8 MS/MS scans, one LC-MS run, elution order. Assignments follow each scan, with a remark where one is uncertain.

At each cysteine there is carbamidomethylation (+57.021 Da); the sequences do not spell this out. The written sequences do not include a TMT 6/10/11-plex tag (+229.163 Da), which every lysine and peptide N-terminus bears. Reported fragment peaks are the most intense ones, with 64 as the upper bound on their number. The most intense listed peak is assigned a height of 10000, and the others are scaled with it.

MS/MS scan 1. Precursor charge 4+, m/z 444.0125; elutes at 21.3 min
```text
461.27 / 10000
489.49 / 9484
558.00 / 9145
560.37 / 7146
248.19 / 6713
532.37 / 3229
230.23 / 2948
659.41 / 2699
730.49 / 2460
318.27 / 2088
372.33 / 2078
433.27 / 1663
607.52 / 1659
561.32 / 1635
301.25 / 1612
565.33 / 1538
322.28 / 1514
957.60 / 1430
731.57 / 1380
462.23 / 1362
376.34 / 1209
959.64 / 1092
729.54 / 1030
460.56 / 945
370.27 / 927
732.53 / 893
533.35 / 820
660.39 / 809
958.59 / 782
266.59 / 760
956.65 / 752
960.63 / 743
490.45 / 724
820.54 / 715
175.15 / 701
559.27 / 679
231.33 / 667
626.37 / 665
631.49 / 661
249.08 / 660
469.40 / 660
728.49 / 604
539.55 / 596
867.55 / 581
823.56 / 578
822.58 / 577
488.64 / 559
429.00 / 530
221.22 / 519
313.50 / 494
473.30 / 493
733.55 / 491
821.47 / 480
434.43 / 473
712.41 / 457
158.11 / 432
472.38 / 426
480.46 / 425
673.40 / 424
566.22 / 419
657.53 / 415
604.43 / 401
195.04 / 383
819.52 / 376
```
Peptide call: unassigned

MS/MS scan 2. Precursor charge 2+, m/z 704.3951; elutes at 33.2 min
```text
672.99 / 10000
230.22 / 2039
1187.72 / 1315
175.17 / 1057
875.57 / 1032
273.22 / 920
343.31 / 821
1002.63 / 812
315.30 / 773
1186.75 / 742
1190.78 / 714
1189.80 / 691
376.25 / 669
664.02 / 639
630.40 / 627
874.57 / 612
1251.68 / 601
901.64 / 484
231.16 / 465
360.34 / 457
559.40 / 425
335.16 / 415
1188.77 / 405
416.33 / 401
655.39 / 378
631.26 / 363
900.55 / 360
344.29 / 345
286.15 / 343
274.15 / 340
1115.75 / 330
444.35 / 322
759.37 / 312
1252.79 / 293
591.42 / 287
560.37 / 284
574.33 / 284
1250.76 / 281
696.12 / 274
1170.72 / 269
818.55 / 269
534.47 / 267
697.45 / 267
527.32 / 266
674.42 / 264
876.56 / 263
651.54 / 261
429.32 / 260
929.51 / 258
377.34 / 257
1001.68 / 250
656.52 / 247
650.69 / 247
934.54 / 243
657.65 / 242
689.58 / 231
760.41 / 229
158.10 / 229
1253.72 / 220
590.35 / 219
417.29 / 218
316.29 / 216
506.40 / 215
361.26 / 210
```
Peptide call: LTM[Oxidation]QVSSLQR (confidence 0.90)
Formula: C56[13C]4H107N16[15N]O19S | Protein match: Protein DEK (DEK, P35659) | Protein positions: 66-75
Assigned peaks: y1 175.17, b1 343.31, a1 315.30, y2-NH3 286.15, b2 444.35, b3 591.42, b5 818.55, y6 689.58, y1-NH3 158.10, y5 590.35

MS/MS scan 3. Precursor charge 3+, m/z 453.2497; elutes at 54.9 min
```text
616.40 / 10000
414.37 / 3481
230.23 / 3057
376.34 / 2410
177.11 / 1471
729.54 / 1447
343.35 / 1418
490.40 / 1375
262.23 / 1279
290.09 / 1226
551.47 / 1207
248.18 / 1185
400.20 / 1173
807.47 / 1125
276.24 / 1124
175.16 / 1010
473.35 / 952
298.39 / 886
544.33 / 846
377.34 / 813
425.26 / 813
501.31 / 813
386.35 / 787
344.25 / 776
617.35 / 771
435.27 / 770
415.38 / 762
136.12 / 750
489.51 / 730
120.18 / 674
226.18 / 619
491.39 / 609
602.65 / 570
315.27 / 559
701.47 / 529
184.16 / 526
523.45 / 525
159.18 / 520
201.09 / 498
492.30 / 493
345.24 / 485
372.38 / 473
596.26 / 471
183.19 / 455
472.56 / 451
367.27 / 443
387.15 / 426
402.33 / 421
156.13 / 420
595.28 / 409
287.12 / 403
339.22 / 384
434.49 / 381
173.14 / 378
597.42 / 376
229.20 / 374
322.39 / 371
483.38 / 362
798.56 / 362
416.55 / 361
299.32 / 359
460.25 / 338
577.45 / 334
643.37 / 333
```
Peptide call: unknown

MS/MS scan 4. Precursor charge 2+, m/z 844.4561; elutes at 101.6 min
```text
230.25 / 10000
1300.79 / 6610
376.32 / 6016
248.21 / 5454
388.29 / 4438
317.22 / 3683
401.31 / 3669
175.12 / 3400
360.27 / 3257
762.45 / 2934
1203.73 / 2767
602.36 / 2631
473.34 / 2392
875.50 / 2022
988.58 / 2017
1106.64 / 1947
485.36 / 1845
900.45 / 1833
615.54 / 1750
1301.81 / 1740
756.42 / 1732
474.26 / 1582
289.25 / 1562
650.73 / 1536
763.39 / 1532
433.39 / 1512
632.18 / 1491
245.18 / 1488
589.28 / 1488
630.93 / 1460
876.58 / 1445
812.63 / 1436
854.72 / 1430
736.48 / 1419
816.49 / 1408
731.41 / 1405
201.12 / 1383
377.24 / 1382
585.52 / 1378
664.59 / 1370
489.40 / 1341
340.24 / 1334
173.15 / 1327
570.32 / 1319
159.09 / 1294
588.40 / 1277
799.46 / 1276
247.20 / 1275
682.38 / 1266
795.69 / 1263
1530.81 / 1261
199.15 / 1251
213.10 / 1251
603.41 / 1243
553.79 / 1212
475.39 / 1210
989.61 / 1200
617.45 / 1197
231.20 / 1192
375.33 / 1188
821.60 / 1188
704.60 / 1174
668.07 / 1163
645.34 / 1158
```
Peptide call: SAPPPMNFTDLLR (confidence 0.85)
Formula: C73[13C]4H123N18[15N]O21S | Protein match: Protein SPT2 homolog (SPTY2D1, Q68D10) | Protein positions: 162-174
Assigned peaks: y11 1300.79, b2 388.29, b1 317.22, y3 401.31, y1 175.12, a2 360.27, y10 1203.73, y10(2+) 602.36, y9 1106.64, b3 485.36, y11 M+1 1301.81, a1 289.25, y9(2+) 553.79, y5 617.45

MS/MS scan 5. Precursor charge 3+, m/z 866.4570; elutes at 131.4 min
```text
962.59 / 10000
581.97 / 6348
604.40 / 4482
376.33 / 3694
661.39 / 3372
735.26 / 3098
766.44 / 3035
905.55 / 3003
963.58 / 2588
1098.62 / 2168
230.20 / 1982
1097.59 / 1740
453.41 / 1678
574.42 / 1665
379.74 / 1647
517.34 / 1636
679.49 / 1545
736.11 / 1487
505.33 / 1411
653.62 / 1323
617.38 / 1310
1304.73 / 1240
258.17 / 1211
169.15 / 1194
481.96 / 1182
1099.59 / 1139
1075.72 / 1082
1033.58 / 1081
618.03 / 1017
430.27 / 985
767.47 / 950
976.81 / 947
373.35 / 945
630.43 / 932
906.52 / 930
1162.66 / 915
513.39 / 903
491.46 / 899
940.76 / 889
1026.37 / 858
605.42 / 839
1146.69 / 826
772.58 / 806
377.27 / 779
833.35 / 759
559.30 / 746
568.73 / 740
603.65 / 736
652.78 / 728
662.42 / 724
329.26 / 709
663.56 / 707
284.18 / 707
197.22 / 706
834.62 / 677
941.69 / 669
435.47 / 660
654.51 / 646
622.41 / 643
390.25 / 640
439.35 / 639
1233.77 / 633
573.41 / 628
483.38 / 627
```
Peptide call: GSMVGPFQEAAFALPVSGMDK (confidence 0.90)
Formula: C111[13C]8H187N25[15N]2O33S2
Assigned peaks: y7 962.59, b9(2+) 581.97, b4 604.40, y1 376.33, b5 661.39, y5 766.44, b7 905.55, y7 M+1 963.58, b7(2+) 453.41, b6(2+) 379.74, b8(2+) 517.34, y4 679.49, b3 505.33, b10(2+) 617.38, b11 1304.73, y7(2+) 481.96, y8 1075.72, b8 1033.58, y5 M+1 767.47, b7 M+1 906.52, b9 1162.66, y2 491.46, y9 1146.69, y1 M+1 377.27, b11(2+) 652.78, y3 622.41, b10 1233.77

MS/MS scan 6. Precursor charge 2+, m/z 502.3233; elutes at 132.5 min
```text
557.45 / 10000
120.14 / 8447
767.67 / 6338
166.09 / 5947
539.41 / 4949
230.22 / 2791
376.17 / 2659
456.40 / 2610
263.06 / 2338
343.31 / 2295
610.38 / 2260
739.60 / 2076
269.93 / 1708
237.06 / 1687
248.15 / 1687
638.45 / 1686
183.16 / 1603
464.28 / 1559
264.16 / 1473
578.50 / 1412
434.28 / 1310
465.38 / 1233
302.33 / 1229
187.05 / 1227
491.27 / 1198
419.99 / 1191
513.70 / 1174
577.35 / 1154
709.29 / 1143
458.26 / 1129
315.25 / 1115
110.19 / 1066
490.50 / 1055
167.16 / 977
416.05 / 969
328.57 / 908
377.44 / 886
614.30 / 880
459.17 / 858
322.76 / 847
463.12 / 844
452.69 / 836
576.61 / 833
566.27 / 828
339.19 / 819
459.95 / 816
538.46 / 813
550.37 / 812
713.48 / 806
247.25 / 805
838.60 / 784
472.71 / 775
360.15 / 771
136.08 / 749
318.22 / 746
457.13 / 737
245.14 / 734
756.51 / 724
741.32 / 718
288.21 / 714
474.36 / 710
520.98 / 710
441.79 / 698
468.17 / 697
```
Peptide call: no peptide assigned

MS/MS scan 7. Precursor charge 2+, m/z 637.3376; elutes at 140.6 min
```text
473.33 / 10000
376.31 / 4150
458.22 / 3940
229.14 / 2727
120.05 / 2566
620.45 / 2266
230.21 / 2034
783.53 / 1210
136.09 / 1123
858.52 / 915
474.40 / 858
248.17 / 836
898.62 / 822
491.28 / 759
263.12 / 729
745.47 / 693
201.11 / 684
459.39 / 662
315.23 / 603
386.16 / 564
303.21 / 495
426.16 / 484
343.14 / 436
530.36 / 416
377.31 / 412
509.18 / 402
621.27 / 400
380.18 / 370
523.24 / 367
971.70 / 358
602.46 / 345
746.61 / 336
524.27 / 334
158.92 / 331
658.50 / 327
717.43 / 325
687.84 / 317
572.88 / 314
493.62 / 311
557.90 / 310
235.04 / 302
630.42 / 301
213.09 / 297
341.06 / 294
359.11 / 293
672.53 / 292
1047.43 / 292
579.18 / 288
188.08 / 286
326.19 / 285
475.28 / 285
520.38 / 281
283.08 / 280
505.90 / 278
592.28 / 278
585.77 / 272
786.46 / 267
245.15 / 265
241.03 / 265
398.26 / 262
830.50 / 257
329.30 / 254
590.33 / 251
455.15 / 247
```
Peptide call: GM[Oxidation]GYM[Oxidation]PK (confidence 0.25)
Assigned peaks: y2 or b3-H2O 473.33, y1 376.31, y3 620.45, y4 783.53, Imm-Y 136.09, b6 898.62, b3 491.28, y1 M+1 377.31, y3 M+1 621.27, y3-H2O 602.46

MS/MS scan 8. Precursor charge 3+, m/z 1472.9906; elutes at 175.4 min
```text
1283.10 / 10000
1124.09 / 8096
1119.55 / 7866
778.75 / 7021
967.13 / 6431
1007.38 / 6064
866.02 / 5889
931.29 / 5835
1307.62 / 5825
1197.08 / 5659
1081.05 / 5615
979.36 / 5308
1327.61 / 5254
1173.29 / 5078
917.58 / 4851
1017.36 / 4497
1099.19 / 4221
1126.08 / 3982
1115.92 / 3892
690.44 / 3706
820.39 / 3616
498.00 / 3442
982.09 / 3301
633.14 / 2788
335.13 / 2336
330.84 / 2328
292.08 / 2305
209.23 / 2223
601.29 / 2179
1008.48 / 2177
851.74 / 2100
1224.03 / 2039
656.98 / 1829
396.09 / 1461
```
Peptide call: no peptide assigned

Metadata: The sample under study is from Homo sapiens. Cleaved with trypsin. The measurements used Orbitrap Fusion as the mass spectrometer and HCD for fragmentation. Expect fragment mass errors of up to 0.5 m/z.